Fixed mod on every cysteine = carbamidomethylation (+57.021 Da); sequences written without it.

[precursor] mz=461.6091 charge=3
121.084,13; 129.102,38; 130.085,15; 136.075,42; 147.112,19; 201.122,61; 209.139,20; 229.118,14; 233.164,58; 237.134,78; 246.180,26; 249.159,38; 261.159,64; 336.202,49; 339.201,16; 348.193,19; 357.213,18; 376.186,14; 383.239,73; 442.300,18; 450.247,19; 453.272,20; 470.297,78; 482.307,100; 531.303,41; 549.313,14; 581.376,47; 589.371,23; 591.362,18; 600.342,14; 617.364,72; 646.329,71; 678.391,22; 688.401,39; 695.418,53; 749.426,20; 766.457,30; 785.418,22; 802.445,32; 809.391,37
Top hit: KLDLFANVVHVK
Estimated probability: 0.99
Modified residues: none | Precursor mass error: -1.9 ppm | Intensity explained: 80% | Cleavages seen: 9 of 11 | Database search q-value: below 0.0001 | From protein: Isocitrate dehydrogenase [NAD] subunit beta, mitochondrial (IDH3B, O43837) | Protein positions: 135-146 | Protein's organism: Homo sapiens | Observed mass: 1381.805 Da | Stretches of unproven order: K1-D3
Fragment assignments: 482.307 -> y4 | 470.297 -> b4 | 237.134 -> internal VH | 383.239 -> y3 | 617.364 -> b5 | 261.159 -> internal LF | 201.122 -> internal LD-CO | 233.164 -> internal LF-CO | 695.418 -> y6 | 336.202 -> internal VVH | 581.376 -> y5 | 688.401 -> b6 | 129.102 -> y1-H2O | 802.445 -> b7 | 766.457 -> y7 | 246.180 -> y2 | 589.371 -> a5 | 785.418 -> b7-NH3 | 678.391 -> y6-NH3 | 209.139 -> internal VH-CO | 749.426 -> y7-NH3 | 453.272 -> b4-NH3 | 450.247 -> internal NVVH | 147.112 -> y1 | 357.213 -> b3 | 442.300 -> a4 | 339.201 -> b3-H2O | 130.085 -> y1-NH3 | 229.118 -> internal LD | 600.342 -> b5-NH3 | 376.186 -> internal DLF

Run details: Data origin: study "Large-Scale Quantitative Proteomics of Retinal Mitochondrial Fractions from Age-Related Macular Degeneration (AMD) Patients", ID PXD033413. Taxonomy: Homo sapiens. Conditions of this sample: material: retinal pigment epithelium, organelle-enriched fraction; clinical group: early AMD (Minnesota Grading System stage 2). Protein digestion was performed with trypsin. Acquisition was done on Orbitrap Fusion Lumos.